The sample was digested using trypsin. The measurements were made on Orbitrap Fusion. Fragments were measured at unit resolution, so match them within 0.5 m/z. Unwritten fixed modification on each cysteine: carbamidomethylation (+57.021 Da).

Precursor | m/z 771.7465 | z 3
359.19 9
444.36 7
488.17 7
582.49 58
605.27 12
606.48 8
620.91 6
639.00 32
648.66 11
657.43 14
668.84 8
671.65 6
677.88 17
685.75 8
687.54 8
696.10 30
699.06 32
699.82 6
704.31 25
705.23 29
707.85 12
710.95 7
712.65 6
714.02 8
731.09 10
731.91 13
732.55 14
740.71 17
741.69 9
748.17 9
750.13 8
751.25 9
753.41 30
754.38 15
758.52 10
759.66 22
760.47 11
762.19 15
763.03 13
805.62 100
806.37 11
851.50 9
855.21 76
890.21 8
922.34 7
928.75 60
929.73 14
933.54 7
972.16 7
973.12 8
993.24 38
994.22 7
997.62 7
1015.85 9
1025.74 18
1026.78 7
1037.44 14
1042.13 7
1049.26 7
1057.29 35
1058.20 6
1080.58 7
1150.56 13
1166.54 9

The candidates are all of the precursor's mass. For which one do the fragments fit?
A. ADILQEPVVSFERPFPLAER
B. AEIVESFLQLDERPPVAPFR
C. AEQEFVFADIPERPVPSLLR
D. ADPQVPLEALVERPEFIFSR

Candidate C. How many b and y ions does each candidate match? 2 for A, 3 for B, 16 for C and 4 for D.

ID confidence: 99%
Marked peaks: y14^2 = 805.62, y15^2 = 855.21, y16^2 = 928.75, y10^2 = 582.49, y17^2 = 993.24, y18^2 = 1057.29, y11^2 = 639.00, y18^3 = 705.23, b6 = 704.31, b9 = 1037.44, y13^2 = 731.91, b10 = 1150.56, b5 = 605.27, b7 = 851.50, y19^3 = 748.17, y4 = 488.17, b8 = 922.34